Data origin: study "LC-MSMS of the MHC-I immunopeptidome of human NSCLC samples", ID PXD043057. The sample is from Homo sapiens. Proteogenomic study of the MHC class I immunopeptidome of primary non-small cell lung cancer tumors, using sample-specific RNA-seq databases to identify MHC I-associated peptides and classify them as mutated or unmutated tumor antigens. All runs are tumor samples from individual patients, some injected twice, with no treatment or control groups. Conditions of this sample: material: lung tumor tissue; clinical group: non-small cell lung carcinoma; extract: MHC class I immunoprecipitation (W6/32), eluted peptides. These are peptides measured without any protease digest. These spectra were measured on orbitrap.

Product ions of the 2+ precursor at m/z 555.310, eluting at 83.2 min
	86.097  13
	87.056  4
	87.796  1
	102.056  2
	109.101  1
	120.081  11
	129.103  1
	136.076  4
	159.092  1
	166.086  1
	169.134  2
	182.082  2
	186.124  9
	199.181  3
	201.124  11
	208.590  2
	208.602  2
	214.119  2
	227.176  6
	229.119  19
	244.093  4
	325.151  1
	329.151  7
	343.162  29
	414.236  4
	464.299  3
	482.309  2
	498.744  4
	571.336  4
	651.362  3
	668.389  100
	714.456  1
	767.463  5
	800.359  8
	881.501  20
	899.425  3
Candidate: VENVPPLRW, 0.99
PTMs: none
Elemental formula: C52H80N14O13
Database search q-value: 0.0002
Residues the ladder does not order: V1-E2, P6-W9
Peak labels:
y4 571.34
y5 668.39
y6 767.46
y7 881.50
b2 229.12
b3 343.16
y5-NH3 651.36
b3-H2O 325.15
a2 201.12
int(NV-CO) 186.12
int(NV) 214.12
int(EN) 244.09
int(PPLR) 464.30
Imm-L/I 86.10
Imm-N 87.06
Imm-E 102.06
Imm-W 159.09